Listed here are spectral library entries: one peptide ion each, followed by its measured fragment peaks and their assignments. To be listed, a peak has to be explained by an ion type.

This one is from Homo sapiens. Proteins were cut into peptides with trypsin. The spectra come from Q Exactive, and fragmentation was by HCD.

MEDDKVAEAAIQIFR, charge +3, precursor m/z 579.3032
120.082; 100 <immonium F>,
175.121; 37 <y1>,
233.099; 25 <a2>,
261.093; 16 <b2>,
322.188; 17 <y2>,
418.242; 16 <y3-NH3>,
435.274; 22 <y3>,
563.336; 74 <y4>,
676.422; 36 <y5>,
730.425; 59 <y6-NH3>,
747.456; 27 <y6>,
818.484; 19 <y7>,
947.520; 19 <y8>,
989.438; 16 <b9>,
1060.453; 15 <b10>,
1117.635; 13 <y10>
Match probability: 99%

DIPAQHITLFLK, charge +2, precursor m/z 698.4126
101.072; 26 <immonium Q>,
110.073; 35 <immonium H>,
120.082; 36 <immonium F>,
129.104; 39 <y1-H2O>,
130.088; 16 <y1-NH3>,
147.115; 45 <y1>,
201.126; 67 <a2>,
229.120; 12 <b2>,
260.198; 13 <y2>,
297.158; 24 <internal PAQ>,
547.303; 12 <internal PAQHI>,
584.356; 100 <y10^2>,
621.403; 10 <y5>,
734.493; 11 <y6>,
871.544; 19 <y7>,
1070.620; 11 <y9>,
1071.615; 12 <y9 M+1>,
1167.680; 24 <y10>
Match probability: 99%

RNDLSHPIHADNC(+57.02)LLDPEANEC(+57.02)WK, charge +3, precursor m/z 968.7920
333.197; 9 <y2>,
386.182; 10 <b3>,
467.256; 7 <b8^2>,
493.232; 14 <y3>,
535.789; 22 <b9^2>,
571.296; 13 <b10^2>,
628.813; 19 <b11^2>,
685.835; 11 <b12^2>,
723.352; 58 <b6>,
736.318; 8 <y5>,
765.862; 13 <b13^2>,
807.361; 9 <y6>,
822.393; 33 <b14^2>,
878.935; 17 <b15^2>,
927.944; 10 <b16-NH3^2>,
933.484; 35 <b8>,
936.443; 81 <b16^2>,
963.100; 21 <parent-NH3^3>,
986.438; 14 <y16^2>,
1016.439; 10 <y8-NH3>,
1033.452; 100 <y8>,
1049.510; 7 <b18^2>,
1070.566; 8 <b9>,
1091.513; 12 <y18^2>,
1148.475; 25 <y9>,
1261.567; 22 <y10>
Match probability: 99%

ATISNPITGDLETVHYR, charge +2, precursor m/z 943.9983
136.078; 5 <immonium Y>,
173.095; 9 <b2>,
175.122; 14 <y1>,
201.127; 6 <internal IS>,
268.171; 21 <b3-H2O>,
297.158; 6 <internal ISN-H2O>,
315.173; 6 <internal ISN>,
338.184; 11 <y2>,
355.202; 8 <b4-H2O>,
373.214; 6 <b4>,
469.241; 15 <b5-H2O>,
475.250; 19 <y3>,
574.313; 7 <y4>,
675.367; 9 <y5>,
700.879; 20 <y12^2>,
801.409; 6 <y14^2>,
804.414; 11 <y6>,
900.454; 8 <y7-NH3>,
917.491; 20 <y7>,
935.469; 10 <parent-NH3^2>,
1032.528; 10 <y8>,
1089.543; 40 <y9>,
1190.601; 54 <y10>,
1303.681; 16 <y11>,
1400.739; 100 <y12>,
1514.763; 12 <y13>,
1601.811; 12 <y14>
Match probability: 99%